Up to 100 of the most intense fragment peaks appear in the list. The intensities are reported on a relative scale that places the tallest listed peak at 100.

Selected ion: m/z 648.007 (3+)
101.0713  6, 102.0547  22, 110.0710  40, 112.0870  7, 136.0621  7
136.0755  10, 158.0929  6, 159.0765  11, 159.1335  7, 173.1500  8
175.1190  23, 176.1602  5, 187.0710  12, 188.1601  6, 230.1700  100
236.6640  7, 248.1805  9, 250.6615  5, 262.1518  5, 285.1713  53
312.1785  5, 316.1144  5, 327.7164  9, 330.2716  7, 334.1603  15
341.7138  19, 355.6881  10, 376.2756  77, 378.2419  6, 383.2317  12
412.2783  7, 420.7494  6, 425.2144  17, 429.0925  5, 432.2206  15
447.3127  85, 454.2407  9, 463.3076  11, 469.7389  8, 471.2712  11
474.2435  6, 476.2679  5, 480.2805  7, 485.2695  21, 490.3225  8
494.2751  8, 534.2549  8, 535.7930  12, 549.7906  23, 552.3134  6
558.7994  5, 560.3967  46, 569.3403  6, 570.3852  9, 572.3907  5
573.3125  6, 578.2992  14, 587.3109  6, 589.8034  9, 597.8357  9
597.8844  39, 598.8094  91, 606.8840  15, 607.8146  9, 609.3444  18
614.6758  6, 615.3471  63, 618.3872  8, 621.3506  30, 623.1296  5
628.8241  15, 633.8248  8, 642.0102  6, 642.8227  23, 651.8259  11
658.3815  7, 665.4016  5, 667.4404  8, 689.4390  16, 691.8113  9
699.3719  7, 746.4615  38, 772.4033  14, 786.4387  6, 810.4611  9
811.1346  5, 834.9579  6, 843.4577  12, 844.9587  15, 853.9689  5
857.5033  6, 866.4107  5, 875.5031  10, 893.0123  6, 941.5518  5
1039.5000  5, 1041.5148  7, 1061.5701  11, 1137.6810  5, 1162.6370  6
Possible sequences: {"(tmt)-RNS(ph)LTGEEGELAK(tmt)": "99%"}
Theoretical neutral mass: 1940.9974 Da
Bonds covered: 10 of 12
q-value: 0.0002
Stretches of unproven order: R1-N2, L4-T5
Matched peaks:
- whole tag, 230.1700
- y2, 447.3127
- y1, 376.2756
- prec-H3PO4^3+, 615.3471
- b3-H3PO4^2+, 285.1713
- y3, 560.3967
- y5, 746.4615
- b8-H3PO4^2+, 549.7906
- b10-H3PO4^2+, 642.8227
- immonium E, 102.0547
- b7-H3PO4^2+, 485.2695
- b4-H3PO4^2+, 341.7138
- y4, 689.4390
- b3^2+, 334.1603
- b5-H2O^2+, 432.2206
- b9-H3PO4^2+, 578.2992
- internal-GE, 187.0710
- internal-TG, 159.0765
- y8, 1061.5701
- y6, 875.5031
- b10^2+, 691.8113
- b7^2+, 534.2549
- b6^2+, 469.7389
- b11-H3PO4^2+, 699.3719
- immonium R-NH3, 112.0870
- b3-H3PO4, 569.3403
- b6-H3PO4^2+, 420.7494
- b2^2+, 250.6615
- internal-GEE, 316.1144

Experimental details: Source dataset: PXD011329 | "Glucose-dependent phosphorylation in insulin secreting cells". The sample originates from Rattus norvegicus. Peptides were generated by digestion with trypsin. Instrument used: LTQ Orbitrap Elite.